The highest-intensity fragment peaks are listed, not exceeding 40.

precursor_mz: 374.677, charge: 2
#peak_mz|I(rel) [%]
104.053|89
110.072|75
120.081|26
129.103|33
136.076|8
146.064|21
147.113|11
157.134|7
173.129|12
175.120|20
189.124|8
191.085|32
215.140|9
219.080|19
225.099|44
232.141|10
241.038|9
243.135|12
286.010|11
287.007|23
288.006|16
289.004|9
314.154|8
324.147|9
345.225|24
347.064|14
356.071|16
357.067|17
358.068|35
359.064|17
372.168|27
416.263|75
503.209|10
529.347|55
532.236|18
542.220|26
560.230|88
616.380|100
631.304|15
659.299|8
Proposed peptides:
- HSFMGVA, fairly high, 95%
PTMs: none; Molecular formula: C33H49N9O9S; Monoisotopic mass: 747.3374 Da; Matched intensity: 41%; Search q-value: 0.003; Specificity: one end was not made by the enzyme
Peak assignments:
y(2) +VA	189.124
b(2) +HS	225.099
b(3) +F	372.168
b(4) +M	503.209
b(5) +G	560.230
b(6) +V	659.299
b(5)-H2O	542.220
a(5)	532.236
a(6)	631.304
immonium M	104.053
immonium H	110.072
immonium F	120.081

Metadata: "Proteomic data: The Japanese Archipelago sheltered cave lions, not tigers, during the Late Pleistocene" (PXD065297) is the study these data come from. Modern bone powder (20 mg) incubated in 50 mM ammonium bicarbonate at 65 °C, BCA-quantified, 20 µg digested overnight with trypsin, C18 StageTip cleanup; nanoLC C18 15 cm column, 77-min gradient, Orbitrap DDA. Conditions of this sample: organism: Panthera tigris; material: bone; setting: modern museum specimen; extract: ammonium bicarbonate extraction, trypsin digestion. The digesting enzyme was trypsin. Acquired on Orbitrap Exploris 480 with HCD.